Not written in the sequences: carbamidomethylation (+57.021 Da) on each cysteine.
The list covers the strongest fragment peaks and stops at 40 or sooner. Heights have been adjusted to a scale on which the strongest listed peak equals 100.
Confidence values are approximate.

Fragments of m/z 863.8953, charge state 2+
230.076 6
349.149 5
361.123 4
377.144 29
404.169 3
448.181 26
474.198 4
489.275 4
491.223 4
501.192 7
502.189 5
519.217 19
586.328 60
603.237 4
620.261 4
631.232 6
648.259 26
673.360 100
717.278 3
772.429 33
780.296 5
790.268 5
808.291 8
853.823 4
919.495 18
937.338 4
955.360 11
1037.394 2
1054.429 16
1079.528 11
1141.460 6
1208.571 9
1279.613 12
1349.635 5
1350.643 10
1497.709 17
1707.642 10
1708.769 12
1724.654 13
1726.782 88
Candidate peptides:
1) NDFAAECFVSPNTVR: 99%
Theoretical neutral mass: 1725.7781 Da; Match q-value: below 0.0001; Source protein: Uncharacterized protein (Amuc_2141, B2UPS1); Residues: 24-38; Protein's organism: Akkermansia muciniphila; Neutral mass: 1725.776 Da; Residues the ladder does not order: N1-D2, N12-R15
Assigned peaks: 673.360: y6, 1726.782: parent, 586.328: y5, 772.429: y7, 377.144: b3, 448.181: b4, 648.259: b6, 519.217: b5, 919.495: y8, 1497.709: y13, 1054.429: b9, 1279.613: y11, 1079.528: y9, 955.360: b8, 1350.643: y12, 1208.571: y10, 808.291: b7, 230.076: b2, 631.232: b6-NH3, 1141.460: b10, 780.296: a7, 349.149: a3, 502.189: b5-NH3, 491.223: a5, 620.261: a6, 489.275: y4, 1037.394: b9-NH3

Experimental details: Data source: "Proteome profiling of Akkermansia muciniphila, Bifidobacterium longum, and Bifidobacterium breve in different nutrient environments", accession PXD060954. Sample from Akkermansia muciniphila ATCC BAA-835. Proteolysis: trypsin. Spectra from timsTOF Pro.